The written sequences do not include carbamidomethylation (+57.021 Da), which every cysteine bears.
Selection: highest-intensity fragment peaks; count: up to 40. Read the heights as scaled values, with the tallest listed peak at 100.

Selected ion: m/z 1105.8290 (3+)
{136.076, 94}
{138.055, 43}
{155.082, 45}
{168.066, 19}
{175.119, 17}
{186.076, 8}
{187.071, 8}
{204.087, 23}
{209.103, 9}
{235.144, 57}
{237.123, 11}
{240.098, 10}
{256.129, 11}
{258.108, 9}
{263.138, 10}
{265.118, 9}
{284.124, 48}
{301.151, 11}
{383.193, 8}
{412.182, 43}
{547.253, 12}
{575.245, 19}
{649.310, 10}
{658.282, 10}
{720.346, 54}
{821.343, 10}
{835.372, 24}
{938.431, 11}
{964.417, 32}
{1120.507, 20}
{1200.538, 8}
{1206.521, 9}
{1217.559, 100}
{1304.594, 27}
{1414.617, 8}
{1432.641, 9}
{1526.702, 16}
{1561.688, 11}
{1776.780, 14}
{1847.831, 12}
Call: VYPGEQYTYVMHASQEQSPGVEDANCVTR (confidence 0.99)
Explained intensity: 79% | Cleavages seen: 14 of 28 | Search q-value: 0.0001 | Source protein: Ceruloplasmin (CP, F6PQ46) | Position in protein: 148-176 | Taxon: Equus caballus | Observed mass: 3314.465 Da
Fragment assignments: 1217.559 -> y11; 136.076 -> Y immonium; 235.144 -> a2; 720.346 -> y6; 284.124 -> int. PGE; 155.082 -> int. PG; 412.182 -> int. PGEQ; 964.417 -> y8; 1304.594 -> y12; 835.372 -> y7; 1120.507 -> y10; 575.245 -> int. PGEQY; 175.119 -> y1; 1776.780 -> y16; 1847.831 -> y17; 237.123 -> int. YT-CO; 938.431 -> b8; 1561.688 -> y14; 649.310 -> y5; 240.098 -> int. EQ-H2O; 263.138 -> b2; 1432.641 -> y13; 258.108 -> int. EQ; 265.118 -> int. YT; 209.103 -> int. HA; 187.071 -> int. GE; 383.193 -> int. PGVE

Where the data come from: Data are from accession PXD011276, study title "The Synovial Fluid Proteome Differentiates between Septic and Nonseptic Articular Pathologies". This one is from Equus caballus. Recorded for this sample: material: synovial fluid; health: healthy; collection: post mortem, abattoir; extract: ProteoMiner low-abundance protein enrichment, on-bead tryptic digest. The enzyme used for digestion was trypsin. Mass spectrometer used: Q Exactive.